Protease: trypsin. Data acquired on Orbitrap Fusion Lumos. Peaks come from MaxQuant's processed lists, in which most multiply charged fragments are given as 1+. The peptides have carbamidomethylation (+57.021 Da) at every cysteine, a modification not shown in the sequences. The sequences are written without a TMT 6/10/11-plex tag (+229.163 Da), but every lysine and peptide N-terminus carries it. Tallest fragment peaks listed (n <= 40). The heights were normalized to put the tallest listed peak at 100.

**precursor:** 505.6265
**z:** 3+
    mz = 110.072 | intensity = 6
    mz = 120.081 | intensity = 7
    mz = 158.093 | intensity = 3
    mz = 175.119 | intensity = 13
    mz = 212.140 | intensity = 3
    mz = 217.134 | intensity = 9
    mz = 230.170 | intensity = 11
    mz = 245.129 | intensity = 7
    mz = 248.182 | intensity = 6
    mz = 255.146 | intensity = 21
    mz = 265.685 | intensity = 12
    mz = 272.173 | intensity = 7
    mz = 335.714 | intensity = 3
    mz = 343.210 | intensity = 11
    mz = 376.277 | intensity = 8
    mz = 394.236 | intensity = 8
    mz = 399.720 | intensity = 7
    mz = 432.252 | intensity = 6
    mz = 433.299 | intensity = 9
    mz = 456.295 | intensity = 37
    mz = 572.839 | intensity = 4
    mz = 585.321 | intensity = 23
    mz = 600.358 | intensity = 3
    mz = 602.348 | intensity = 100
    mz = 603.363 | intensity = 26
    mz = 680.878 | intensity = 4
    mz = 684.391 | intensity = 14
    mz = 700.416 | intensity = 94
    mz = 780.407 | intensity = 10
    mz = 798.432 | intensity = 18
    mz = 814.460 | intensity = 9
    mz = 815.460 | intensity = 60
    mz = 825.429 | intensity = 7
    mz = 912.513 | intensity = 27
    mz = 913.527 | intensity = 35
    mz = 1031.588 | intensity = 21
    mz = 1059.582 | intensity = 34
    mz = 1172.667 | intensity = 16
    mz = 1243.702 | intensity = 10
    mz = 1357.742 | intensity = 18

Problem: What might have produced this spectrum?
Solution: RTDVNPFLAPR, probability 99%

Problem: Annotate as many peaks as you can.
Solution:
602.348	b3
700.416	y6
815.460	b5
456.295	y4
913.527	y8
1059.582	b7
912.513	b6
603.363	y5
585.321	b3-NH3
1031.588	a7
255.146	y2-NH3
798.432	b5-NH3
1172.667	b8
684.391	b4-NH3
175.119	y1
343.210	y3
230.170	cleaved tag
1243.702	b9
217.134	int PF-CO
814.460	y7
399.720	b5-NH3²⁺
245.129	int PF
272.173	y2
120.081	imm F
158.093	y1-NH3

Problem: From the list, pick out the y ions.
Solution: y1, y2, y3, y4, y5, y6, y7 and y8.

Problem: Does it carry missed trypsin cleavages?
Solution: Yes, 1: after R1.